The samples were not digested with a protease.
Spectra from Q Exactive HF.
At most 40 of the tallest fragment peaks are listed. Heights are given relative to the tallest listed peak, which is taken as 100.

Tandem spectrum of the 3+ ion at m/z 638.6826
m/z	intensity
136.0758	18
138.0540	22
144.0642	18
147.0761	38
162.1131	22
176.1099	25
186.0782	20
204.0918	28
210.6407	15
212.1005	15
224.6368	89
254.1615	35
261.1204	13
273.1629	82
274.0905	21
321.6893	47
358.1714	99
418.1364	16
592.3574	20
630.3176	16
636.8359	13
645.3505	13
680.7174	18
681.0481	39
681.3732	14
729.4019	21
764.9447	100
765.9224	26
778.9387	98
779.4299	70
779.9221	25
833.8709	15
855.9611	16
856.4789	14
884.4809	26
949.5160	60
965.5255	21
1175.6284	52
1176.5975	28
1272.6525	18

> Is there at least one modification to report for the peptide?
No, there is none to report.

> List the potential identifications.
RPPPPPPPEPARPAVPGGQ
Certainty: near certain, 99%

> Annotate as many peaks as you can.
147.0761: y1, 176.1099: b3++, 204.0918: y2, 212.1005: internal PGG, 224.6368: b4++, 254.1615: b2, 261.1204: y3, 273.1629: b5++, 321.6893: b6++, 358.1714: y4, 592.3574: internal PARPAV, 636.8359: y13++, 645.3505: b12++, 729.4019: b14++, 778.9387: b15++, 779.4299: b15++ iso1, 779.9221: b15++ iso2, 855.9611: b17++, 884.4809: b18++, 949.5160: y10, 965.5255: b9, 1175.6284: y12, 1272.6525: y13

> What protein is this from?
Latent-transforming growth factor beta-binding protein 1 (LTBP1, Q14766), residues 99 to 117.